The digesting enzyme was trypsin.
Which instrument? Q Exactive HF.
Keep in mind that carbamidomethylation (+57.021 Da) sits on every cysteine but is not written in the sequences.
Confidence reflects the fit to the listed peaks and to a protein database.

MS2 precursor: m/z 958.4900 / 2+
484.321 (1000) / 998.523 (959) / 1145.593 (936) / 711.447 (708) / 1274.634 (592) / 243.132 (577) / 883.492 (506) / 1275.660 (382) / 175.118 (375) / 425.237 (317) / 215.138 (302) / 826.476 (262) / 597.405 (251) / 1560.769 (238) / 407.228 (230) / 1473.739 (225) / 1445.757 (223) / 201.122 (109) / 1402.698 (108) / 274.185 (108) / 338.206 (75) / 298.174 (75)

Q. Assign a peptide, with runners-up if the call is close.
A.
#1 EILSAQEFDGDNLPIVR (prob. 99%)

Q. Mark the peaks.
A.
- y1, 175.118
- LS internal, 201.122
- a2, 215.138
- b2, 243.132
- y2, 274.185
- b3-H2O, 338.206
- b4-H2O, 425.237
- y4, 484.321
- y5, 597.405
- y6, 711.447
- y7, 826.476
- y8, 883.492
- y9, 998.523
- y10, 1145.593
- y11, 1274.634
- y12, 1402.698
- y13, 1473.739
- y14, 1560.769

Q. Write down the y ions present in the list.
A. y1, y2, y4, y5, y6, y7, y8, y9, y10, y11, y12, y13 and y14.

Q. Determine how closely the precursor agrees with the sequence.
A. Error in ppm: -1.7 (calculated m/z 958.4916).

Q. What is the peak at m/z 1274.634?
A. m/z 1274.634: y11, the last 11 residues (EFDGDNLPIVR), charge 1+.